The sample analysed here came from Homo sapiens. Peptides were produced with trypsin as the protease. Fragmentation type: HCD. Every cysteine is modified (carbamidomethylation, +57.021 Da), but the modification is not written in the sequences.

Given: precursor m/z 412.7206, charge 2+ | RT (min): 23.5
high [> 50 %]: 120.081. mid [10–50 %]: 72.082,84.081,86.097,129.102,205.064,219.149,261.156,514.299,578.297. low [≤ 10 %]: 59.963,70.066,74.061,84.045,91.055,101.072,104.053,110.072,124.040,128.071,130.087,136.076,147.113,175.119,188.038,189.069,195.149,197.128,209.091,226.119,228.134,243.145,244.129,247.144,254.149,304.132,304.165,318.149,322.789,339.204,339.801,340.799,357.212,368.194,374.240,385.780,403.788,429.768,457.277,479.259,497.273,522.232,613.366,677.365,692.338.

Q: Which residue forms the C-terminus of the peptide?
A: Residue: lysine (K).

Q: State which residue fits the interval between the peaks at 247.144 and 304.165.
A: The gap amounts to 57.021; the matching residue is glycine (G) at residue mass 57.021.

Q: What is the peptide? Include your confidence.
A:
* FVGM[Oxidation]LNK | 0.99

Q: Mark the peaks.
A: 147.113: y1+ +K | 261.156: y2+ +N | 374.240: y3+ +L | 578.297: y5+ +GM[Oxidation] | 677.365: y6+ +V | 247.144: b2+ +FV | 304.165: b3+ +G | 129.102: y1-H2O+ | 130.087: y1-NH3+ | 243.145: y2-H2O+ | 244.129: y2-NH3+ | 357.212: y3-NH3+ | 457.277: y4-CH4SO+ | 514.299: y5-CH4SO+ | 613.366: y6-CH4SO+ | 219.149: a2+ | 205.064: internal GM[Oxidation] | 228.134: internal LN | 304.132: internal VGM[Oxidation] | 318.149: internal GM[Oxidation]L | 72.082: imm V | 84.081: imm K-NH3 | 86.097: imm L/I | 104.053: imm M | 120.081: imm F

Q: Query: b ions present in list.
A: b2 and b3.

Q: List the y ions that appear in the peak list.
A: y1, y2, y3, y5 and y6.

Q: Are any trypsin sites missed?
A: No, none.

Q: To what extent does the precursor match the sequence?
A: Computed m/z 412.7204, giving +0.5 ppm error.